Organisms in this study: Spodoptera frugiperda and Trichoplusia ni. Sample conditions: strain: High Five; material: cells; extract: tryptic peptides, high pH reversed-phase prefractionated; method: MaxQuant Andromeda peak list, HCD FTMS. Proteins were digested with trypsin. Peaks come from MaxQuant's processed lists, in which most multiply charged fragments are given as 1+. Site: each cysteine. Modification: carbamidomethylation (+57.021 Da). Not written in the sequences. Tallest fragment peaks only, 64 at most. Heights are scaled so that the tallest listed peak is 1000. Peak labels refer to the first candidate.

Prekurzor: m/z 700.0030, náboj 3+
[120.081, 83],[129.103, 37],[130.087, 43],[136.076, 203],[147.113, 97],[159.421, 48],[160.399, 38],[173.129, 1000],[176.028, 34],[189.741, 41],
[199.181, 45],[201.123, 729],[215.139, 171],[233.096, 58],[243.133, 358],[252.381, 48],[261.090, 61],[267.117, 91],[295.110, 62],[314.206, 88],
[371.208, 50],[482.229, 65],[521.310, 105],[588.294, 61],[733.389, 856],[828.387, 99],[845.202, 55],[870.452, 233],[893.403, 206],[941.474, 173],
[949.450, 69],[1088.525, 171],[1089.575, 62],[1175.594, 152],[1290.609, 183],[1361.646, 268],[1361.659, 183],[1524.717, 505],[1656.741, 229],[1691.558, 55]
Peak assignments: a2 at 173.129; y6 at 733.389; b2 at 201.123; y13 at 1524.717; int. LE at 243.133; y12 at 1361.646; y7 at 870.452; immonium Y at 136.076; y11 at 1290.609; y8 at 941.474; int. LE-CO at 215.139; y10 at 1175.594; y4 at 521.310; y14²⁺ at 828.387; y1 at 147.113; int. MY-CO at 267.117; b3 at 314.206; immonium F at 120.081; y16²⁺ at 949.450; int. MY at 295.110; y10²⁺ at 588.294; int. EM at 261.090; int. EM-CO at 233.096; y1-NH3 at 130.087; y1-H2O at 129.103
Top hit: SLLEMYADSFAHPDQFVK
P(correct): 0.99
Not ruled out: none
Modifications: none
Elemental formula: C96H140N22O29S
Calculated mass: 2096.9877 Da
Intensity explained: 81%
Cleavages seen: 12 of 17
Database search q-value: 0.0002
Order not fixed by the main ion series: S1-L2, S9-F10, P13-D14, Q15-V17